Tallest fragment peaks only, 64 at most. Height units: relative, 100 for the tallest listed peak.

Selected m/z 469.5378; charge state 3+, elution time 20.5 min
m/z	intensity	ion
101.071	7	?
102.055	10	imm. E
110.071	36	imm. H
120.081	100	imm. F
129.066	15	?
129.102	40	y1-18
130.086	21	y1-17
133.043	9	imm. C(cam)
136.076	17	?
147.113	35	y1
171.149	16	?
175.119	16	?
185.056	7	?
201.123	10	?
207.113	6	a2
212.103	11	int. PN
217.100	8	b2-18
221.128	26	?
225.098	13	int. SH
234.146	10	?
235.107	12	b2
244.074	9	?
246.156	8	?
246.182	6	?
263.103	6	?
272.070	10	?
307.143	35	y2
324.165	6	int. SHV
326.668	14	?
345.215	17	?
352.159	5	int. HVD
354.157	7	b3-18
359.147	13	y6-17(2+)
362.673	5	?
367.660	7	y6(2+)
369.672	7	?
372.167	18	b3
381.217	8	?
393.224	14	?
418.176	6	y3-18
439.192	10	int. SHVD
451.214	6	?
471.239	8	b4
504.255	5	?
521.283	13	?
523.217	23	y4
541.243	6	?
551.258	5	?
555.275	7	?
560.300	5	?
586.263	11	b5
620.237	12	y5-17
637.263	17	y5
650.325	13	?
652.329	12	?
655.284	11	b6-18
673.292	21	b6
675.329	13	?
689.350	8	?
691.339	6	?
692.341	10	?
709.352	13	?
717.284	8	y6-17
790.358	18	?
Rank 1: FSHVDSPNSEC(+57.02)K
Estimated confidence: 99%
Modified residues: carbamidomethylation on C11
Formula: C58H87N17O22S
Calculated mass: 1405.5932 Da
Precursor mass error: -1.2 ppm
Share of listed intensity explained: 58%
Bond coverage: 9 of 11
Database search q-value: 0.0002
Neutral mass: 1405.592 Da
Residues the ladder does not order: F1-S2, S9-E10

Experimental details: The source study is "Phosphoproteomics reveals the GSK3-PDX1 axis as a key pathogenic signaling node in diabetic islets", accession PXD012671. The study's record names Homo sapiens and Mus musculus. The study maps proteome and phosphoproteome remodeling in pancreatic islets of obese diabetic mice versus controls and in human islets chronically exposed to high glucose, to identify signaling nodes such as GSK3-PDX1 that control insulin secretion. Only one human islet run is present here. Sample conditions: material: pancreatic islets. Digest: trypsin. Measured on Q Exactive (HCD).